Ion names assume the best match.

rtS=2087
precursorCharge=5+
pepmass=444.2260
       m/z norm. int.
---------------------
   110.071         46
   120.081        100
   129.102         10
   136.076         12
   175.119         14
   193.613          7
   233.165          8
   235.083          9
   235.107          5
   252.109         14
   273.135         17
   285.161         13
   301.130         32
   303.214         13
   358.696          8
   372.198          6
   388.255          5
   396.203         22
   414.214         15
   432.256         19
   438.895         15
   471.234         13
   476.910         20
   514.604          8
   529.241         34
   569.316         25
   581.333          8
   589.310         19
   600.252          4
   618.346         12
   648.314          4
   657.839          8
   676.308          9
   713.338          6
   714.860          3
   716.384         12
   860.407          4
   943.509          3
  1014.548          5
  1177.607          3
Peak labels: 175.119 y1+ | 303.214 y2+ | 432.256 y3+ | 569.316 y4+ | 285.161 y4++ | 716.384 y5+ | 358.696 y5++ | 943.509 y7+ | 1014.548 y8+ | 1177.607 y9+ | 589.310 y9++ | 657.839 y10++ | 438.895 y10+++ | 714.860 y11++ | 476.910 y11+++ | 514.604 y12+++ | 301.130 b2+ | 414.214 b3+ | 529.241 b4+ | 676.308 b5+ | 396.203 b3-H2O+ | 273.135 a2+ | 648.314 a5+ | 235.107 int. YA | 252.109 int. NH | 110.071 Imm-H | 120.081 Imm-F | 136.076 Imm-Y
Call: HYLDFINHYANLFHEKR - high
Modifications: none
Molecular formula: C104H145N29O26
Error: +0.9 ppm
Matched intensity: 85%
Bond coverage: 14 of 16
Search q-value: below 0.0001
Protein: Cytoplasmic dynein 1 heavy chain 1 (DYNC1H1, Q14204)

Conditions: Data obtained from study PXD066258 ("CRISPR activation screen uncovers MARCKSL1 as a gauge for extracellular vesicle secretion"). Material from Homo sapiens was analysed. Proteolysis was carried out with trypsin. How were the ions fragmented? By HCD.